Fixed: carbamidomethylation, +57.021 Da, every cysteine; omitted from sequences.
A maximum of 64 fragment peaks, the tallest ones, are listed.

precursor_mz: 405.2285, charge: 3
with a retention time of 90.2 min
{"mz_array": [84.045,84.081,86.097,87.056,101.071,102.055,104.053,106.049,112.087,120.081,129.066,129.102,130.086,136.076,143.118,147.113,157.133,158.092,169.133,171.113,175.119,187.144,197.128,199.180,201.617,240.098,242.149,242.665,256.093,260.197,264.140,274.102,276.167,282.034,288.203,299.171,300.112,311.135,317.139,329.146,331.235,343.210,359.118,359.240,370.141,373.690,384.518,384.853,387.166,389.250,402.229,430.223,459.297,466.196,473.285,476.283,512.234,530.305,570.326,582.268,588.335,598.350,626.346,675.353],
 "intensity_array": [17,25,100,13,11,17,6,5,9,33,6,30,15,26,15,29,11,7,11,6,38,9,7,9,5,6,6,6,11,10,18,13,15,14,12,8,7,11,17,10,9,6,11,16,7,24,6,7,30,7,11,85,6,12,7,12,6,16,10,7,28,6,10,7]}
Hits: {"CRIPVEQALK": "99%"}
Mods: only the fixed ones
Calculated mass: 1212.6649 Da
Error: -1.0 ppm
Matched intensity: 50%
Bonds covered: 8 of 9
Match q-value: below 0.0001
Precursor neutral mass: 1212.664 Da
Residues whose order the peaks leave open: C1-R2
Ions assigned: 147.113 [y1+]; 260.197 [y2+]; 331.235 [y3+]; 459.297 [y4+]; 588.335 [y5+]; 317.139 [b2+]; 430.223 [b3+]; 264.140 [b4++]; 626.346 [b5+]; 129.102 [y1-H2O+]; 130.086 [y1-NH3+]; 570.326 [y5-H2O+]; 300.112 [b2-NH3+]; 402.229 [a3+]; 598.350 [a5+]; 311.135 [int EQA-H2O]; 329.146 [int EQA]; 84.045 [E-H2O immonium]; 84.081 [K-NH3 immonium]; 86.097 [L/I immonium]; 101.071 [Q immonium]; 102.055 [E immonium]; 112.087 [R-NH3 immonium]

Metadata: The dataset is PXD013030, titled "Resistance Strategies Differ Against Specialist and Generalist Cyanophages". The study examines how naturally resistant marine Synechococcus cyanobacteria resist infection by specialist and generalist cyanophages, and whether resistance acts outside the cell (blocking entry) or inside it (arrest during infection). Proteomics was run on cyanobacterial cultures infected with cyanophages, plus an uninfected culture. The sample: organism: Synechococcus; treatment: cyanophage infection. The proteins had been digested by trypsin. Mass spectrometer: Q Exactive. Fragmentation method: HCD.